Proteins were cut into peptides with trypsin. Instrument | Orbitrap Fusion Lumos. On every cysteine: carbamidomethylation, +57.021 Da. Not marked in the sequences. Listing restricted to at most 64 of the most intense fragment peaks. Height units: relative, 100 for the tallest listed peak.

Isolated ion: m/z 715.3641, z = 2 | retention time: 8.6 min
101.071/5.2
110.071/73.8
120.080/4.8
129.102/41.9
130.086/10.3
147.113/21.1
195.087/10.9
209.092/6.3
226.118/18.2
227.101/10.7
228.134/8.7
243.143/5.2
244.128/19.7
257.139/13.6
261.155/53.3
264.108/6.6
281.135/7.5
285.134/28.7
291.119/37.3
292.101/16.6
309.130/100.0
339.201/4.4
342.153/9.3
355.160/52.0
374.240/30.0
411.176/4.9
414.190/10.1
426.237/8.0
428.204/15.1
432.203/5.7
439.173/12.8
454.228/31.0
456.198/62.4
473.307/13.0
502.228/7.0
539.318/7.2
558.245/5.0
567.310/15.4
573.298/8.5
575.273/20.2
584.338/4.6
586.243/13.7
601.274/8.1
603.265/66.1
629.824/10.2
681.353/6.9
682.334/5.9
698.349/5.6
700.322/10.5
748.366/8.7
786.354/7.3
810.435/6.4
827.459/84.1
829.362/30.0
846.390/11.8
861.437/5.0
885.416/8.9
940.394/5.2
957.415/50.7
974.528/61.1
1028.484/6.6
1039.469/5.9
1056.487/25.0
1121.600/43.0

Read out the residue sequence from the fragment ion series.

The precursor ion (m/z 715.3641, charge 2+) has a neutral mass of 1428.714 Da.

y series, read from the C-terminus, starting from water plus a proton (19.018):
y1 147.113: +128.095 = K
y2 261.155: +114.042 = N
y3 374.240: +113.085 = L/I
y4 473.307: +99.067 = V
y ion 827.459: +354.152 = a stretch of undetermined residues
y ion 974.528: +147.069 = F
y ion 1121.600: +147.072 = F
Spacing between the final y ion and MH+: 308.12 = a stretch of undetermined residues

b ions in order from the N-terminus, measured from a proton (1.007):
b ion 309.130: +308.123 = a stretch of undetermined residues
b ion 456.198: +147.068 = F
b ion 603.265: +147.067 = F
b ion 700.322: +97.057 = P
b ion 829.362: +129.040 = E
b ion 957.415: +128.053 = Q
b ion 1056.487: +99.072 = V
What is left from the last b ion to MH+ less water: 355.22 = a stretch of undetermined residues

From these steps alone: (308.123 Da)FFPEQVLNK. L is written for L/I.

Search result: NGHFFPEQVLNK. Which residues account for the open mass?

NGH weighs 308.123, for the gap of 308.123.
Whole peptide: calculated 1428.715 Da, measured 1428.714.

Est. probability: 99%
Ion assignments: b3 = 309.130, y7 = 827.459, immonium H = 110.071, b5 = 603.265, b4 = 456.198, y8 = 974.528, y2 = 261.155, internal-PEQ = 355.160, b8 = 957.415, y9 = 1121.600, y1-H2O = 129.102, b3-H2O = 291.119, internal-PEQV = 454.228, y3 = 374.240, b7 = 829.362, internal-HF = 285.134, b9 = 1056.487, y1 = 147.113, a5 = 575.273, y2-NH3 = 244.128, b3-NH3 = 292.101, internal-PEQVL = 567.310, a4 = 428.204, b5-NH3 = 586.243, internal-HF-CO = 257.139, y4 = 473.307, b4-NH3 = 439.173, internal-GH = 195.087, internal-PE = 227.101, b6 = 700.322, y1-NH3 = 130.086, b6-NH3^2 = 342.153, internal-QV = 228.134, a3 = 281.135, internal-FPEQ = 502.228, internal-PEQVLN = 681.353, y7-NH3 = 810.435, internal-PE-H2O = 209.092, b9-NH3 = 1039.469, internal-HFF = 432.203, b8-NH3 = 940.394, immonium Q = 101.071, y2-H2O = 243.143, immonium F = 120.080, y5-NH3 = 584.338